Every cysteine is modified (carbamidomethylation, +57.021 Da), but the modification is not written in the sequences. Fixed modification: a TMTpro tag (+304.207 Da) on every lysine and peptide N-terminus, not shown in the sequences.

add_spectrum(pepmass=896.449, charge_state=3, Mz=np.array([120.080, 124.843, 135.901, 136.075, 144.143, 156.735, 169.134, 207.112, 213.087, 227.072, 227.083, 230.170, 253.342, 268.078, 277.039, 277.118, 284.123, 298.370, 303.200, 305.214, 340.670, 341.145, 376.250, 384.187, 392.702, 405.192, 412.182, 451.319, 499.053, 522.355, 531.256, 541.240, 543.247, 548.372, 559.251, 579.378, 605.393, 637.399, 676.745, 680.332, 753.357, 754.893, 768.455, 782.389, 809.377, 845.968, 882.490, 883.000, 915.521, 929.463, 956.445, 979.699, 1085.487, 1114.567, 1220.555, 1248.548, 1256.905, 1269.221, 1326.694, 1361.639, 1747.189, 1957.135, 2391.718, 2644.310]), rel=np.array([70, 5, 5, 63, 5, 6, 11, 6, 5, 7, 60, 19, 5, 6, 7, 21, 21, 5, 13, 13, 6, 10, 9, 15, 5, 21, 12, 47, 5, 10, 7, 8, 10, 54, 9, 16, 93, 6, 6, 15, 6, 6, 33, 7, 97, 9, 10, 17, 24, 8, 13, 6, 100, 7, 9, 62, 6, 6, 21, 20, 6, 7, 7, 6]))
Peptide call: ASGCEFEYLPGEGAFYGPK (secure)
Modified residues: only the fixed ones; Monoisotopic mass: 2686.3234 Da; Matched intensity: 68%; Bond coverage: 12 of 18; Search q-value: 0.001; Residues whose order the peaks leave open: S2-C4, P10-A14
Peak assignments:
451.319  y1
548.372  y2
605.393  y3
303.200  y3^2
768.455  y4
915.521  y5
1326.694  y10
376.250  b1
680.332  b4
809.377  b5
956.445  b6
1085.487  b7
1248.548  b8
1361.639  b9
1220.555  a8
277.118  internal EF
284.123  internal PGE
341.145  internal PGEG
412.182  internal PGEGA
559.251  internal PGEGAF
120.080  Imm-F
136.075  Imm-Y
305.214  whole tag

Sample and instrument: For digestion, trypsin was used. Mass spectrometer: Orbitrap Exploris 480. Fragments with a clear isotope pattern were recalculated as singly charged ions.